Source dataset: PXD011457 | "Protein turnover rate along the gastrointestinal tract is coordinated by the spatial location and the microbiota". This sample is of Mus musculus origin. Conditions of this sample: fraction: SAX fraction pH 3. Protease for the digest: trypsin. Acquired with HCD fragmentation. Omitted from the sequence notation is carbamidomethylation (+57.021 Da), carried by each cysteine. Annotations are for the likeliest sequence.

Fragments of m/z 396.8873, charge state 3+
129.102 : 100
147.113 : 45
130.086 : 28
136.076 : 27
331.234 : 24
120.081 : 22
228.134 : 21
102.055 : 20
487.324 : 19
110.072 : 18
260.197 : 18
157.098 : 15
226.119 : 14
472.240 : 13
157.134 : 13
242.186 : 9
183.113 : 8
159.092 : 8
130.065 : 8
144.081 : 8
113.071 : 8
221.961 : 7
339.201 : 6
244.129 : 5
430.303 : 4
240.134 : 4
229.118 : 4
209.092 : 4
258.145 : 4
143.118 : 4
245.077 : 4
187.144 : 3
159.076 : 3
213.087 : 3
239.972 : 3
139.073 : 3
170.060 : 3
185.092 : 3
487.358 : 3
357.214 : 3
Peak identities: 147.113 [y1+ +K]; 260.197 [y2+ +L]; 331.234 [y3+ +A]; 430.303 [y4+ +V]; 487.324 [y5+ +G]; 244.129 [b2+ +DK]; 357.214 [b3+ +L]; 472.240 [b4+ +D]; 129.102 [y1-H2O+]; 130.086 [y1-NH3+]; 242.186 [y2-H2O+]; 226.119 [b2-H2O+]; 339.201 [b3-H2O+]; 228.134 [internal-GVA]; 240.134 [internal-TGV-H2O]; 258.145 [internal-TGV]; 102.055 [Imm-E]
What it could be:
1) DKLDETGVALK (99%)
Calculated mass: 1187.6398 Da | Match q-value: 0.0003 | Source protein: DNA topoisomerase 2-beta (Top2b, Q64511) | Order taken from the database: D1-K2, E5-T6